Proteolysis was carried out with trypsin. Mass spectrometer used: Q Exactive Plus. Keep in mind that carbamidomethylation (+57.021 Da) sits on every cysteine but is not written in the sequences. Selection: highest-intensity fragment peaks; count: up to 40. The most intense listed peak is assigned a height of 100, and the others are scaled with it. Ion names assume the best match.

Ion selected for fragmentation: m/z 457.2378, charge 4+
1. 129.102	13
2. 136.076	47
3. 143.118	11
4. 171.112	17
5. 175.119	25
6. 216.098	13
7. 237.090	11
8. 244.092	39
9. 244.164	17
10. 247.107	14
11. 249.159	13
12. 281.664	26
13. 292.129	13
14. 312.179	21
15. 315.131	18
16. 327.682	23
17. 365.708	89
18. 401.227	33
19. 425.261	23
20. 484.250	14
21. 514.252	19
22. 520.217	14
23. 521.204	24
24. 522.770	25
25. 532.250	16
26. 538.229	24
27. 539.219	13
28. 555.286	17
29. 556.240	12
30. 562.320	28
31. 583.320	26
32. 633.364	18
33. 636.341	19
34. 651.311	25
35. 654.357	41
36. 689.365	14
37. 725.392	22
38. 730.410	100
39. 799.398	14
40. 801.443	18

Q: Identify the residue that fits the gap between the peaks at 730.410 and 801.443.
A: The residue matching the gap of 71.033 is alanine (A), residue mass 71.037.

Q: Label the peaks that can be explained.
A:
730.410 → y6
365.708 → y6²⁺
136.076 → immonium Y
244.092 → int NE
401.227 → y7²⁺
562.320 → y4
281.664 → y4²⁺
175.119 → y1
522.770 → y9²⁺
651.311 → b5-H2O
538.229 → b4-H2O
425.261 → y3
312.179 → y2
514.252 → y9-NH3²⁺
801.443 → y7
633.364 → y5
315.131 → int NEA
292.129 → b2
216.098 → int NE-CO
539.219 → b4-NH3
556.240 → b4

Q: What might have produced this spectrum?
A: QYYTLLNEAPAHLHR 99%

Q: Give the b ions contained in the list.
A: b2 and b4.

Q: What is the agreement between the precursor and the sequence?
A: Against the calculated m/z of 457.2391, the error is -2.7 ppm.